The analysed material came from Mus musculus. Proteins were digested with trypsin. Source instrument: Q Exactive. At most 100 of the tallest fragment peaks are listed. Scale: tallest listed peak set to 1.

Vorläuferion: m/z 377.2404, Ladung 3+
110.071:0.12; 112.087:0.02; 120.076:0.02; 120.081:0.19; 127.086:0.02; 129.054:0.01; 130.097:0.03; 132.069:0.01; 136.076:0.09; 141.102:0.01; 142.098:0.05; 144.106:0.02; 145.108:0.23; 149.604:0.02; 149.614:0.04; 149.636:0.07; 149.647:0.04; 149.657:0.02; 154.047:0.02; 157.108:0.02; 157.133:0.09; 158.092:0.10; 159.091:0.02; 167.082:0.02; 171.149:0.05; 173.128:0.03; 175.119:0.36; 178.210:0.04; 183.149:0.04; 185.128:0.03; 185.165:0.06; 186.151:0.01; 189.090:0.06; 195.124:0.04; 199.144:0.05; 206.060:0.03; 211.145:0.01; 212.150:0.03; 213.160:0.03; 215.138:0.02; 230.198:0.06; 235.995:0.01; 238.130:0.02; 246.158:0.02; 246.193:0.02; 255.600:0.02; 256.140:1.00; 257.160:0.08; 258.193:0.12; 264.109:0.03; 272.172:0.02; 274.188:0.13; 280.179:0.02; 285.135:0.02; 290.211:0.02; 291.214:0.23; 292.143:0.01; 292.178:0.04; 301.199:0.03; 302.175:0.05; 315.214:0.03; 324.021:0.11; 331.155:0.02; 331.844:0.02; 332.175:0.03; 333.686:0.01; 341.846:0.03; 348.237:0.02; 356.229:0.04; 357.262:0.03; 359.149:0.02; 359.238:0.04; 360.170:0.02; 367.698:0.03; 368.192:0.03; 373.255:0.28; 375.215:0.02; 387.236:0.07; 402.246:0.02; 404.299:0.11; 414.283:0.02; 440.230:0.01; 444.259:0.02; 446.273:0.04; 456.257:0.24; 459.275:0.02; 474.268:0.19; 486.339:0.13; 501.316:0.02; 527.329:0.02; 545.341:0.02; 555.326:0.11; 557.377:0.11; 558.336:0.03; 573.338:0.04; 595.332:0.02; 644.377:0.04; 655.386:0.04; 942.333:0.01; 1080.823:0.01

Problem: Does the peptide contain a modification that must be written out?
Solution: Yes. What should be reported: an iTRAQ 4-plex tag on the N-terminus.

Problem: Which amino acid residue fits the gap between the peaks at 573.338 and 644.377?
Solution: Subtraction gives 71.039, which matches the residue mass of alanine (A) (71.037).

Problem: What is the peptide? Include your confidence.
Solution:
1. [iTRAQ4plex]-LESVAIVVR | near certain

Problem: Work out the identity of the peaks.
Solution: imm R-NH3 at 112.087; cleaved tag at 145.108; y1-H2O at 157.108; y1-NH3 at 158.092; y1 at 175.119; a1 at 230.198; y2-NH3 at 257.160; b1 at 258.193; y2 at 274.188; y3-NH3 at 356.229; a2 at 359.238; y3 at 373.255; b2 at 387.236; a3 at 446.273; b3-H2O at 456.257; b3 at 474.268; y4 at 486.339; a4 at 545.341; b4-H2O at 555.326; y5 at 557.377; b4 at 573.338; b5 at 644.377